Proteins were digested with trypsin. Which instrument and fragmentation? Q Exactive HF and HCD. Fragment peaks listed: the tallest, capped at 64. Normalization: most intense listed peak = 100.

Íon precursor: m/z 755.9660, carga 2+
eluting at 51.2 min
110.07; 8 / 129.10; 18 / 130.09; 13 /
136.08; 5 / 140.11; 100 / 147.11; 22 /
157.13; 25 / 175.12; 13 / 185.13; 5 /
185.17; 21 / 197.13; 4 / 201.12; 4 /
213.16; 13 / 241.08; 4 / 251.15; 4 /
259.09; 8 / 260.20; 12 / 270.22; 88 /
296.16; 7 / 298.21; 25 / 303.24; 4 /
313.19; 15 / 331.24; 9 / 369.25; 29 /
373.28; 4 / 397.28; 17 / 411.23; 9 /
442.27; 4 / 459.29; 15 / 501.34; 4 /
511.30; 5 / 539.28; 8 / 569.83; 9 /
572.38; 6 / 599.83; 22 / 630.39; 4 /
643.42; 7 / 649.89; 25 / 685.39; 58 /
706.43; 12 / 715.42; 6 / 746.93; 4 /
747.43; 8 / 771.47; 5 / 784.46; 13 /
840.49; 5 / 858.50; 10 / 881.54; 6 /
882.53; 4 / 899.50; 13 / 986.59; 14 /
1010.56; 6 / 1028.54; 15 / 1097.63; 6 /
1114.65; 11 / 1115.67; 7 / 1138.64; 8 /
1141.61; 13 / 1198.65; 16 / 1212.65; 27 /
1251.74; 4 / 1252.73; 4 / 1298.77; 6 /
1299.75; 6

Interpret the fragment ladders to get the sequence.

The precursor has m/z 755.9660 and charge 2+, which gives a neutral mass of 1509.917 Da.

y-ion series, C-terminus onward, starting at 19.018 (water plus a proton):
y1 147.11: +128.09 = K
y2 260.20: +113.09 = L/I
y3 373.28: +113.08 = L/I
y4 501.34: +128.06 = Q
y5 630.39: +129.05 = E
y7 858.50: +228.11 = perhaps D + L/I, or E + V, or M + P (order unknown)
y8 986.59: +128.09 = K
y9 1114.65: +128.06 = Q
y? 1298.77: +184.12 = perhaps A + L/I (order unknown)
Mass difference, last y ion to MH+: 212.15 = perhaps L/I + V (order unknown)

With a proton (1.007) as the starting point, the b ladder from the N-terminus reads:
b2 213.16: +212.15 = perhaps L/I + V (order unknown)
b? 397.28: +184.12 = perhaps A + L/I (order unknown)
b? 881.54: +484.26 = a gap (residues unknown)
b? 1138.64: +257.10 = perhaps A + W, or E + Q (order unknown)
b? 1251.74: +113.10 = L/I
Last b ion to MH+ minus water: 241.17 = perhaps K + L/I (order unknown)

Result: (212.15 Da)(184.12 Da)QK(228.11 Da)EQLLK, incomplete where a mass is shown. Mass does not tell L from I, so L stands for either.

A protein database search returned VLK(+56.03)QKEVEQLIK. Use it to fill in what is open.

VL weighs 212.152, for the gap of 212.15.
K(+56.03) weighs 184.121, for the gap of 184.12.
EV weighs 228.111, for the gap of 228.11.
Total: 1509.913 Da calculated, 1509.917 Da from the precursor.

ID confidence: 90%
Labelled peaks:
129.10 y1-H2O
130.09 y1-NH3
147.11 y1
185.17 a2
213.16 b2
260.20 y2
373.28 y3
397.28 b3
501.34 y4
569.83 b9++
630.39 y5
649.89 y10++
706.43 y11++
840.49 y7-H2O
858.50 y7
881.54 b7
986.59 y8
1097.63 y9-NH3
1114.65 y9
1138.64 b9
1251.74 b10
1298.77 y10